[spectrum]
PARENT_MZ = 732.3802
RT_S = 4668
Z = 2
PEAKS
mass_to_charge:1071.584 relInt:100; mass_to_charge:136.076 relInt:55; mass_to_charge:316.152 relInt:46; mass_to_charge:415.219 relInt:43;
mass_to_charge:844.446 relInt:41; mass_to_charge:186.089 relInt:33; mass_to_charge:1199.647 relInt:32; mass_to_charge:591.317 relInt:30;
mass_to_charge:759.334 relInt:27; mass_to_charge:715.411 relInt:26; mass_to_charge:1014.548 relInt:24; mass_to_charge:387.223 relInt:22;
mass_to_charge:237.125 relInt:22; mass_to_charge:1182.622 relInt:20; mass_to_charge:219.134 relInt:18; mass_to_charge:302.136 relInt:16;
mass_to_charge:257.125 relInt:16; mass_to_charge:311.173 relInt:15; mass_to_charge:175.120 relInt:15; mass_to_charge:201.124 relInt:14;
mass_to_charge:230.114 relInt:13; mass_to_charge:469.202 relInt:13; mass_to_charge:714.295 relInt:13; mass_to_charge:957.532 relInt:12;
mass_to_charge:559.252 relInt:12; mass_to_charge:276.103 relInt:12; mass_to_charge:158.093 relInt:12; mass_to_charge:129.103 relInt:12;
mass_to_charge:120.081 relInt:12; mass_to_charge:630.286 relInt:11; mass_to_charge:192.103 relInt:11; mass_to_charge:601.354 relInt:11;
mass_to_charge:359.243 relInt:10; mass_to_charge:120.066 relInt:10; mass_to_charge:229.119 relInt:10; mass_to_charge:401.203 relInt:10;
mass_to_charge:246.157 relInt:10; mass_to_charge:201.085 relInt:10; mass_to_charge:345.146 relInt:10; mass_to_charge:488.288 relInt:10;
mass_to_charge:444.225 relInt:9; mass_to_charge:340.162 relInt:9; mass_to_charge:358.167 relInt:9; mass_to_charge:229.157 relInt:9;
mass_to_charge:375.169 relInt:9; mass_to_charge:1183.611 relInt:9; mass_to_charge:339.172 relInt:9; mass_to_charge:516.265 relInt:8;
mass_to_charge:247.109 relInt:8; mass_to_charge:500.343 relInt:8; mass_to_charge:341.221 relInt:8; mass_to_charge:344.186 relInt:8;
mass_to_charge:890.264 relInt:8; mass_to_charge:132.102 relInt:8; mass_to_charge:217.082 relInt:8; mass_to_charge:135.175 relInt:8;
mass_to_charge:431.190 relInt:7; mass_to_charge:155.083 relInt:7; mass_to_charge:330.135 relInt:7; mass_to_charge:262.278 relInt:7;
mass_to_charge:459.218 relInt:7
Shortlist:
* YTQGGLENLELAR | 99%
Theoretical neutral mass: 1462.7416 Da
Share of listed intensity explained: 48%
From protein: ER membrane protein complex subunit 2 (emc2, Q6TGY8)
Residues: 200-212
Protein's organism: Danio rerio
Observed mass: 1462.746 Da
Stretches of unproven order: Y1-T2, N8-L9
Peak annotations: 175.120 = y_1 | 246.157 = y_2 | 359.243 = y_3 | 488.288 = y_4 | 715.411 = y_6 | 844.446 = y_7 | 957.532 = y_8 | 1014.548 = y_9 | 1071.584 = y_10 | 1199.647 = y_11 | 158.093 = y_1-NH3 | 1182.622 = y_11-NH3 | 591.317 = y_11-H2O++ | 247.109 = b_2-H2O | 375.169 = b_3-H2O | 237.125 = a_2 | 186.089 = internal QG | 230.114 = internal TQ | 136.076 = immonium Y

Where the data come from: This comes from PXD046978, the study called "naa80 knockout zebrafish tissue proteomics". Species: Danio rerio. Tissue lysis in NP-40 buffer, reduction/alkylation, protein aggregation capture on magnetic beads, trypsin/LysC digestion, C18 desalting; nanoLC 50 cm C18, 195 min gradient, Orbitrap Exploris 480 DDA Top15 HCD. Sample conditions: material: gut; genotype: wild type. Digestion of the proteins employed trypsin. Instrument and fragmentation method: Orbitrap Exploris 480, HCD.